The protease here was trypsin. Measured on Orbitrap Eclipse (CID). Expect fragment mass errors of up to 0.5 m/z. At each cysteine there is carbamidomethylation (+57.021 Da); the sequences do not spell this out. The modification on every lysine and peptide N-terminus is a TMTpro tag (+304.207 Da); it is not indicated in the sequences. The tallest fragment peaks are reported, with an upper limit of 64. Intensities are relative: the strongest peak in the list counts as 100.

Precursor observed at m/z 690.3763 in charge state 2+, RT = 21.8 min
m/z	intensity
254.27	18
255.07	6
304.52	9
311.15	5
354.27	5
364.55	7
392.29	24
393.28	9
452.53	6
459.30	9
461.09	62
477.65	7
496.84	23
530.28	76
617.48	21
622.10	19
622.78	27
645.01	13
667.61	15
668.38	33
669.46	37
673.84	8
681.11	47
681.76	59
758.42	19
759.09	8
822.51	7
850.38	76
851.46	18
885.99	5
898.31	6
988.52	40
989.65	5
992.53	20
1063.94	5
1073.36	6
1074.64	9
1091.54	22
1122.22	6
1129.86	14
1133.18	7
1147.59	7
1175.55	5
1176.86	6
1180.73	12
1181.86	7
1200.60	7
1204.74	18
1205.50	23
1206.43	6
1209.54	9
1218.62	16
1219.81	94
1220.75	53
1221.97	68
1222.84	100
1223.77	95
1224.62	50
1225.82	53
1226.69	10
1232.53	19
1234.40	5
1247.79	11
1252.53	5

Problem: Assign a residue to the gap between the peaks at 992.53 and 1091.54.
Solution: gap=99.01; residue=valine (V); residue mass=99.07

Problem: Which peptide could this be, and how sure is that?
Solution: STEVEAAVNR (prob. 99%)

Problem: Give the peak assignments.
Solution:
392.29,b1
393.28,b1 isotope
459.30,y4
530.28,y5
681.76,prec-H2O++
758.42,y7
822.51,a5
850.38,b5
851.46,b5 isotope
988.52,y9
989.65,y9 isotope
992.53,b7
1091.54,b8
1205.50,b9
1206.43,b9 isotope

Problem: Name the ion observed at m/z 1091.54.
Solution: Identity of m/z 1091.54: b8 - the first 8 residues (STEVEAAV), charge 1+.

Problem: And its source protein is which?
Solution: Ferritin light chain 1 (Ftl1, P29391), residues 10 to 19; the same sequence is also encoded elsewhere (other genes: 7).

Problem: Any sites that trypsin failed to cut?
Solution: There are none.